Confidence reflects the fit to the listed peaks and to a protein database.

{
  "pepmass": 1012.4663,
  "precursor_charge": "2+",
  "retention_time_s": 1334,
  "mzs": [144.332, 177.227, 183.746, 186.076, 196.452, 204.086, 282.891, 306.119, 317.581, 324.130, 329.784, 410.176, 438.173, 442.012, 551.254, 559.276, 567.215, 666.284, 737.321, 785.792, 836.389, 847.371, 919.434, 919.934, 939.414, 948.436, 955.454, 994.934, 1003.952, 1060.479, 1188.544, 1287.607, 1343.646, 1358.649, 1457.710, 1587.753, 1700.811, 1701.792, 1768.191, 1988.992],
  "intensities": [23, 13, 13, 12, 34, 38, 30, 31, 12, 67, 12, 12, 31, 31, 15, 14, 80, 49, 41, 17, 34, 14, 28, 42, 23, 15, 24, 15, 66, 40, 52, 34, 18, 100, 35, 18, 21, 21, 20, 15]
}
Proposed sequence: DAHNEVAVQGQC(cam)RPEADK (firm)
PTMs: carbamidomethylation on C12 | Chemical formula: C81H130N28O31S | Theoretical neutral mass: 2022.9178 Da | Error: +0.1 ppm | Bond coverage: 10 of 17 | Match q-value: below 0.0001 | Protein match: Ubiquitin carboxyl-terminal hydrolase (UCHL1, A0A671YXK2) | Position in protein: 138-155 | Protein's organism: Sparus aurata | Neutral mass: 2022.918 Da | Residues the ladder does not order: D1-A2, G10-R13, P14-D17
What each peak is: [(306.12, "b3-H2O"), (324.13, "b3"), (410.18, "a4"), (438.17, "b4"), (559.28, "y5"), (567.22, "b5"), (666.28, "b6"), (737.32, "b7"), (836.39, "b8"), (919.43, "y16++"), (919.93, "y16++ isotope"), (939.41, "b17++"), (1003.95, "precursor-NH3++"), (1060.48, "y9"), (1188.54, "y10"), (1287.61, "y11"), (1358.65, "y12"), (1457.71, "y13"), (1700.81, "y15")]

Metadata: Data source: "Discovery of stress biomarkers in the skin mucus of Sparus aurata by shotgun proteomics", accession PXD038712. The sample was taken from Sparus aurata. Sample conditions: material: skin mucus; treatment: hypoxia. Digestion enzyme: trypsin. The data come from Q Exactive.